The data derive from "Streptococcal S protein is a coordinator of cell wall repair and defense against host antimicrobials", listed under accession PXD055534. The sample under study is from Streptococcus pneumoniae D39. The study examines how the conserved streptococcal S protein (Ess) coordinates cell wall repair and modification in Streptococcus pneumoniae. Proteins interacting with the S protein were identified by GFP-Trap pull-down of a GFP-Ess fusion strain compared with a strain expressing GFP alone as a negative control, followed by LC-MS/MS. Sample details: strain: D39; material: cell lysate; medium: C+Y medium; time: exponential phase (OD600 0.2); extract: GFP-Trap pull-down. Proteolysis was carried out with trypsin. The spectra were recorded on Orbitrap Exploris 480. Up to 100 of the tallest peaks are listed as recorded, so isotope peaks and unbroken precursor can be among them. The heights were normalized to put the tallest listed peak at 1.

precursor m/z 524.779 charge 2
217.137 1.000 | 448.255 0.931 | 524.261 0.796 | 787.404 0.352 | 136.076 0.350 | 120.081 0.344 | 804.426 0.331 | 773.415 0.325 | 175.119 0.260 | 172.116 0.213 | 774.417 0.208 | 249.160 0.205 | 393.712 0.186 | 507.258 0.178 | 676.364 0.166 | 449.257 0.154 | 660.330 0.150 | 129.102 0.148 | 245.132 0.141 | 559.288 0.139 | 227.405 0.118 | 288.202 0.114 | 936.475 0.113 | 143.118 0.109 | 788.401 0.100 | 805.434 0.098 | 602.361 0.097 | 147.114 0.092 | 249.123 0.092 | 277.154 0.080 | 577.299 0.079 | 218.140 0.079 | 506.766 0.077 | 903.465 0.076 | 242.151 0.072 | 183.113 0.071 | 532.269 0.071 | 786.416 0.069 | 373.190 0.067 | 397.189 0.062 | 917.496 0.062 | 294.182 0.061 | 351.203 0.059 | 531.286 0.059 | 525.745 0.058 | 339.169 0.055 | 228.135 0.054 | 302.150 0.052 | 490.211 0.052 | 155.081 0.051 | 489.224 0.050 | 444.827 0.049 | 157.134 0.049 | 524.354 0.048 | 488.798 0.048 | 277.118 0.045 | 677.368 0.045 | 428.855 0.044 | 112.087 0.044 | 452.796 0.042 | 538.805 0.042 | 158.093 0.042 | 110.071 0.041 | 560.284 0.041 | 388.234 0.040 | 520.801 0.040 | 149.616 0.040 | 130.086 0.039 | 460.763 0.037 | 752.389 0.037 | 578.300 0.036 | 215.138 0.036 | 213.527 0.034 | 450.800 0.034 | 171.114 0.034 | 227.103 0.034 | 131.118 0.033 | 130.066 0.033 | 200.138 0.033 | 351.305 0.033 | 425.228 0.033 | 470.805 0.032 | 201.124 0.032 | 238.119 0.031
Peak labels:
y1: 147.11
y2: 294.18
y3: 351.20
y4: 448.26
y5: 577.30
y6: 676.36
y7: 804.43
b2: 245.13
b3: 373.19
y1-H2O: 129.10
y1-NH3: 130.09
y2-NH3: 277.15
y5-H2O: 559.29
y7-H2O: 786.42
y7-NH3: 787.40
y7-H2O++: 393.71
a2: 217.14
internal-PG: 155.08
internal-QV-CO: 200.14
internal-EP: 227.10
internal-QV: 228.14
internal-IQ: 242.15
internal-PGF: 302.15
Imm-F: 120.08
a2 iso1: 218.14
y4 iso1: 449.26
y5 iso1: 578.30
y6 iso1: 677.37
y7-NH3 iso1: 788.40
y7 iso1: 805.43
Suggested sequence: MIQVEPGFK
How sure: very strong, 99%
Chemical formula: C48H77N11O13S; Calculated monoisotopic mass: 1047.5423 Da; Bonds covered: 7 of 8; Species: Streptococcus pneumoniae